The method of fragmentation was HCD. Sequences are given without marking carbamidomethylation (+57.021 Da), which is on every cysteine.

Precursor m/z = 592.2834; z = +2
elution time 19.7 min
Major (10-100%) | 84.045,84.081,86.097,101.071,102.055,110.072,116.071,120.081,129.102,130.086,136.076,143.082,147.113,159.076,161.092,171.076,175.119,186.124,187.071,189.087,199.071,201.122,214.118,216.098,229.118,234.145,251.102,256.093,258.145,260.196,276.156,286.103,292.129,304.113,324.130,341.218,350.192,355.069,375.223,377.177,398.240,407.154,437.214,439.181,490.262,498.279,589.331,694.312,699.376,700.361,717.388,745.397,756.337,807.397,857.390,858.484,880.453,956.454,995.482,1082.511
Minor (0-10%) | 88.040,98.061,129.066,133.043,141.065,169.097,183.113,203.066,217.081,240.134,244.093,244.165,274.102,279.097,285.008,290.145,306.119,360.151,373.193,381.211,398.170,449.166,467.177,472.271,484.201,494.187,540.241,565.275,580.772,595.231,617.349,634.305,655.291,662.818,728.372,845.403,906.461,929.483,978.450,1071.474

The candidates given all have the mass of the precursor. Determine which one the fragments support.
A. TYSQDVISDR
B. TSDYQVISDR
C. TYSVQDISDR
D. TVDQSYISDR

TSDYQVISDR (B).

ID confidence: 99%
Matched peaks:
* 175.119 = y_1
* 290.145 = y_2
* 377.177 = y_3
* 490.262 = y_4
* 589.331 = y_5
* 717.388 = y_6
* 880.453 = y_7
* 995.482 = y_8
* 1082.511 = y_9
* 189.087 = b_2
* 304.113 = b_3
* 467.177 = b_4
* 595.231 = b_5
* 360.151 = y_3-NH3
* 699.376 = y_6-H2O
* 700.361 = y_6-NH3
* 350.192 = y_6-H2O(2+)
* 978.450 = y_8-NH3
* 171.076 = b_2-H2O
* 286.103 = b_3-H2O
* 449.166 = b_4-H2O
* 161.092 = a_2
* 439.181 = a_4
* 183.113 = internal IS-H2O
* 201.122 = internal IS
* 203.066 = internal SD
* 251.102 = internal DY-CO
* 279.097 = internal DY
* 292.129 = internal YQ
* 341.218 = internal QVI
* 407.154 = internal DYQ
* 494.187 = internal SDYQ
* 84.045 = immonium Q-NH3
* 86.097 = immonium L/I
* 88.040 = immonium D
* 101.071 = immonium Q
* 136.076 = immonium Y